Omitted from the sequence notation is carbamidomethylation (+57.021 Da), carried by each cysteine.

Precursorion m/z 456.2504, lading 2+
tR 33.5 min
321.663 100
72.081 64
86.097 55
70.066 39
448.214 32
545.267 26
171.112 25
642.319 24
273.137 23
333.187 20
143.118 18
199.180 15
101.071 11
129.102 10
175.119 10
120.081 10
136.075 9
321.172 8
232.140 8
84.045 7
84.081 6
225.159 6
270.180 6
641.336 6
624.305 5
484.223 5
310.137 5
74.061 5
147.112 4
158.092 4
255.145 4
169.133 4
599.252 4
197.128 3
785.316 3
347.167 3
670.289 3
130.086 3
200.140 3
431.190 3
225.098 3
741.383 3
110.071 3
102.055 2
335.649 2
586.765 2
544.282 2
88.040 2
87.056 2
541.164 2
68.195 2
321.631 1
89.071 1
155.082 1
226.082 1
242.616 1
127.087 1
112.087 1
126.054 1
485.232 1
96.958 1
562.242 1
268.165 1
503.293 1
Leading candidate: GLVPPN(deam)ASR (firm)
Modifications: deamidation on N6
Molecular formula: C39H66N12O13
Share of listed intensity explained: 73%
Backbone bonds with an ion: 6 of 8
Measured neutral mass: 910.486 Da
Order not shown by the fragments: G1-L2, A7-S8
Ions assigned: 70.07 imm. P; 72.08 imm. V; 86.10 imm. L/I; 112.09 imm. R-NH3; 143.12 a2; 158.09 y1-NH3; 169.13 internal VP-CO; 171.11 b2; 175.12 y1; 197.13 internal VP; 270.18 b3; 273.14 y5 2+; 310.14 internal PPN(deam); 321.66 y6 2+; 333.19 y3; 431.19 y4-NH3; 448.21 y4; 545.27 y5; 624.31 y6-H2O; 642.32 y6; 741.38 y7

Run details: This sample is of Homo sapiens origin. Protein digestion was performed with trypsin. Fragmentation: HCD; instrument: Q Exactive.